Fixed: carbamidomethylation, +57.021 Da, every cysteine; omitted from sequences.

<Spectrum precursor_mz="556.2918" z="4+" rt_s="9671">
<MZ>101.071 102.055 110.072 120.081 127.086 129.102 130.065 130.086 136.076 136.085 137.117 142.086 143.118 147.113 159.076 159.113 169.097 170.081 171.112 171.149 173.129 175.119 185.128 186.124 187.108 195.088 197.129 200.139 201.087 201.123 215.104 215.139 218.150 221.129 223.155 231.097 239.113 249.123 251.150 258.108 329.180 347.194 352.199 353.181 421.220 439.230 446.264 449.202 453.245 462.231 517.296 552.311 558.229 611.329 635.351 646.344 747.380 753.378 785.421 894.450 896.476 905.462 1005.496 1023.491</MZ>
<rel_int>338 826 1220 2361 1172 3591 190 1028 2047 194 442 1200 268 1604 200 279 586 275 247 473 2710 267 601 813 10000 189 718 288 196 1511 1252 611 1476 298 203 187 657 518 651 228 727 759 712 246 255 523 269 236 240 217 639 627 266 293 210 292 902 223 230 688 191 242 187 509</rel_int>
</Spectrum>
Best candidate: DVSLTHLTFGKEFTEAVEAK
Reliability: firm, 99%
Modifications: none
Elemental formula: C100H156N24O33
Calculated monoisotopic mass: 2221.1267 Da
Mass error: +5.1 ppm
Protein's organism: Homo sapiens
Stretches of unproven order: D1-V2, S3-H6, L7-K11
Identified fragments:
147.113,y1
218.150,y2
347.194,y3
446.264,y4
517.296,y5
646.344,y6
747.380,y7
894.450,y8
1023.491,y9
785.421,y14^2
215.104,b2
129.102,y1-H2O
130.086,y1-NH3
200.139,y2-H2O
201.123,y2-NH3
329.180,y3-H2O
1005.496,y9-H2O
187.108,a2
143.118,internal AV-CO
171.112,internal AV
186.124,internal GK
197.129,internal LT-H2O
201.087,internal EA
215.139,internal LT
221.129,internal TF-CO
223.155,internal HL-CO
231.097,internal TE
239.113,internal TH
249.123,internal TF
251.150,internal HL
352.199,internal LTH
439.230,internal SLTH
449.202,internal FTEA
453.245,internal THLT
102.055,imm(E)
110.072,imm(H)
120.081,imm(F)

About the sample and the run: Species sampled: Homo sapiens. Conditions of this sample: material: breast tumour tissue (FFPE) spiked with super-SILAC mix. The experiment used HCD for fragmentation.